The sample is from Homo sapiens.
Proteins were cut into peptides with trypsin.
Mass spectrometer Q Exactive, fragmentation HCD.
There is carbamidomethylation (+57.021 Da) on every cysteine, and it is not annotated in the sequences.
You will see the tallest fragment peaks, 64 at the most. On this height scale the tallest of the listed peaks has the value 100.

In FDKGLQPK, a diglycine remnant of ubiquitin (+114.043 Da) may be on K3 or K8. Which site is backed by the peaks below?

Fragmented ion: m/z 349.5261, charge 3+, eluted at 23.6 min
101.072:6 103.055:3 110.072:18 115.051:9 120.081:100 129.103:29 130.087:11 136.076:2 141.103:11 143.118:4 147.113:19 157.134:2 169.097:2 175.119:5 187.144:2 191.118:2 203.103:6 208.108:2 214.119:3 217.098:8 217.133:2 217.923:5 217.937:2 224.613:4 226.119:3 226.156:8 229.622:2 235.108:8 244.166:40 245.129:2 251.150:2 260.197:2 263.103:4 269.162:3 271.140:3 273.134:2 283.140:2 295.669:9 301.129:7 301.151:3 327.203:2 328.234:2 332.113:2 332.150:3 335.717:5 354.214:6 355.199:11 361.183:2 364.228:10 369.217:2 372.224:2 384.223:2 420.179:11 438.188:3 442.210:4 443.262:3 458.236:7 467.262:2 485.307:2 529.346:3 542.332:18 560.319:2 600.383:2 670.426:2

Evidence: y1 at 147.113, y2 at 244.166 and y5 at 542.332. Fits K3. Does not fit K8. Assigned site K3: FDK[GG]GLQPK.

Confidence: very high
Marked peaks: {"F immonium": 120.08, "y2": 244.17, "y1-H2O": 129.10, "y1": 147.11, "y5": 542.33, "y3-NH3": 355.20, "y1-NH3": 130.09, "a2": 235.11, "y2-H2O": 226.16, "Q immonium": 101.07, "y3-H2O": 354.21, "b2": 263.10, "int(QP)": 226.12, "y3": 372.22, "y4": 485.31, "y6-NH3++": 384.22}